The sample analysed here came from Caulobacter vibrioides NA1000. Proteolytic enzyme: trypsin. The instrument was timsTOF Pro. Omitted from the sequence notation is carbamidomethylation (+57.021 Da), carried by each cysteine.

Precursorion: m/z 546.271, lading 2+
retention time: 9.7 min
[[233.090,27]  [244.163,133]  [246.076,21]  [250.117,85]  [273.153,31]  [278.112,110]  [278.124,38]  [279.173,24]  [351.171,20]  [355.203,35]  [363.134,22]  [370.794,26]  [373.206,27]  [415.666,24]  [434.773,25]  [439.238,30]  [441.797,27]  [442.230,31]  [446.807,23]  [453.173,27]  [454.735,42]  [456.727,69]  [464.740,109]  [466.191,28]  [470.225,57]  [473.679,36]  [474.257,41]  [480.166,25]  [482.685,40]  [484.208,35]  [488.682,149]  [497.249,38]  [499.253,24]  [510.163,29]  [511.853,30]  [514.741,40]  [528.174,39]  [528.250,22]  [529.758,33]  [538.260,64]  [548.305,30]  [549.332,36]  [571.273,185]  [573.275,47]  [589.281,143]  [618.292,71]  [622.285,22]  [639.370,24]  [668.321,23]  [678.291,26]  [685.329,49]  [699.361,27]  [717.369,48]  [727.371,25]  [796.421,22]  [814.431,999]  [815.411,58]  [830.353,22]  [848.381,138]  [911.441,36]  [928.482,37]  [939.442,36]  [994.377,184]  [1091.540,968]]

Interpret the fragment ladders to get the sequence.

The neutral mass of the precursor (m/z 546.271, 2+) is 1090.527 Da.

y fragments, read from the C-terminus, starting with one water and one proton (19.018):
y2 244.163: +225.145 = tentatively K + P, order unknown
y3 373.206: +129.043 = E
y4 474.257: +101.051 = T
y5 589.281: +115.024 = D
y6 717.369: +128.088 = K
y7 814.431: +97.062 = P
y8 928.482: +114.051 = N
Intact peptide (MH+) less the final y ion: 163.05 = Y

b ladder as read from the N-terminus, with a proton (1.007) as the base:
b2 278.112: +277.105 = tentatively N + Y, order unknown
b? 618.292: +340.180 = an unassigned stretch
b? 848.381: +230.089 = tentatively E + T, or M + V, order unknown
Gap between the last b ion and the whole peptide (MH+, less water): 225.14 = tentatively K + P, order unknown

Together the steps give YNPKDTE{225.145}, with each open stretch written as its mass.

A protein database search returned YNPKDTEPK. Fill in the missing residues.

225.145 = PK (calculated 225.148)
Whole peptide: calculated 1090.529 Da, measured 1090.527.

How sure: 0.99
Fragment matches: y7 814.43, precursor 1091.54, y5-H2O 571.27, y5 589.28, b7 848.38, y2 244.16, b2 278.11, y8^2 464.74, a2 250.12, b5 618.29, y6 717.37, y4 474.26, y8 928.48, y8-NH3 911.44, y3-H2O 355.20, PKDT internal 442.23, y3 373.21, y6-H2O 699.36, PKDTEP internal 668.32, y7-H2O 796.42, b7-H2O 830.35, b6-H2O^2 351.17